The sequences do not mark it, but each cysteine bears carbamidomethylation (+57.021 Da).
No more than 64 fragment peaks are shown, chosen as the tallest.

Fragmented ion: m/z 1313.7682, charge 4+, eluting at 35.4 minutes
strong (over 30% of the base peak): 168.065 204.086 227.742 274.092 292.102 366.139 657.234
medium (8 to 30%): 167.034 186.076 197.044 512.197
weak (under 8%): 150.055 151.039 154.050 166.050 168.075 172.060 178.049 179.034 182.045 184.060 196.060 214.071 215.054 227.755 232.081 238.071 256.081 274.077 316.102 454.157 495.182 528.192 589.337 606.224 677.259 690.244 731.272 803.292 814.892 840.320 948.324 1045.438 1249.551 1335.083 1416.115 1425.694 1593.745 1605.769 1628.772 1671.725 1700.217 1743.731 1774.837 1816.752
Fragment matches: -
Matches: no reliable match

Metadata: Proteins were subjected to digestion with trypsin. These are HCD spectra.